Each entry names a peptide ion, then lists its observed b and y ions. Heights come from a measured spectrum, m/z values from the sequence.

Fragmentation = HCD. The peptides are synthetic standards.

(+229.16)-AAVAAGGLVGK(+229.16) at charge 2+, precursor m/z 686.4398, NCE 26
301.2073	400	b1
372.2444	599	b2
376.2757	180	y1
433.2972	689	y2
471.3128	999	b3
532.3656	370	y3
542.3500	679	b4
613.3871	619	b5
645.4497	130	y4
670.4086	220	b6
702.4711	240	y5
727.4300	170	b7
759.4926	719	y6
830.5297	629	y7
840.5141	410	b8
901.5668	969	y8
939.5825	470	b9
996.6039	120	b10
1000.6353	380	y9
1071.6724	410	y10

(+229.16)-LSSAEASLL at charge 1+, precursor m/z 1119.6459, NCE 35
245.1860	20	y2
343.2543	909	b1
430.2863	639	b2
517.3184	699	b3
588.3555	569	b4
717.3980	999	b5
788.4351	470	b6
875.4672	350	b7
988.5513	40	b8

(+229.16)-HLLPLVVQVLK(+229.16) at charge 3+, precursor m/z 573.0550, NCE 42
240.6602	20	b2(2+)
245.1835	20	y2(2+)
297.2023	170	b3(2+)
345.7286	330	b4(2+)
367.2291	280	b1
376.2757	529	y1
402.2707	230	b5(2+)
451.8049	60	b6(2+)
480.3132	420	b2
489.3598	679	y2
588.4282	340	y3
593.3973	999	b3
690.4500	30	b4
716.4868	140	y4
803.5341	250	b5
815.5552	60	y5
902.6025	110	b6
1001.6709	30	b7